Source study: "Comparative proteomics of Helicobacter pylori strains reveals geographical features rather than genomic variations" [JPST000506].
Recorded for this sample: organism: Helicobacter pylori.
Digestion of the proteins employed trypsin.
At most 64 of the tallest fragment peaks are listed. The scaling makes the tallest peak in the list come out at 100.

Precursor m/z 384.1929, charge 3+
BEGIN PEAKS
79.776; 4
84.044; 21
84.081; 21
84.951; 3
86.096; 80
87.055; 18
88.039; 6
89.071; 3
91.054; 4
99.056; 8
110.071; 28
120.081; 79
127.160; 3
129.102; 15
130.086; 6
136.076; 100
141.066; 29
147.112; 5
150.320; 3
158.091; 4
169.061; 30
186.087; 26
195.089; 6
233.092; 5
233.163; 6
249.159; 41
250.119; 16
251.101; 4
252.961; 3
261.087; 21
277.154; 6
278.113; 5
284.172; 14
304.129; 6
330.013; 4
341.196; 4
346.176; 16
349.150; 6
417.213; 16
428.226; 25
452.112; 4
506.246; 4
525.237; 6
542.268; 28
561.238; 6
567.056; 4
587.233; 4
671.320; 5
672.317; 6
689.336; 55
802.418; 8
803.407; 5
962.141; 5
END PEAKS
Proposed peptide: ANYIFNSGHK
How sure: secure
Competing matches: nothing close
PTMs: none; Molecular formula: C52H75N15O15; Theoretical neutral mass: 1149.5567 Da; Mass error: +0.1 ppm; Explained intensity: 77%; Backbone bonds with an ion: 8 of 9; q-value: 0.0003; Observed mass: 1149.557 Da
Fragment ions:
  136.08 immonium Y
  86.10 immonium L/I
  120.08 immonium F
  689.34 y(6)
  249.16 int(YI-CO)
  169.06 b(2)-NH3
  110.07 immonium H
  542.27 y(5)
  186.09 b(2)
  428.23 y(4)
  84.08 immonium K-NH3
  87.06 immonium N
  250.12 int(NY-CO)
  129.10 y(1)-H2O
  284.17 y(2)
  802.42 y(7)
  130.09 y(1)-NH3
  672.32 y(6)-NH3
  195.09 int(GH)
  277.15 int(YI)
  349.15 b(3)
  525.24 y(5)-NH3
  147.11 y(1)
  278.11 int(NY)
  671.32 y(6)-H2O
  158.09 a(2)
  341.20 y(3)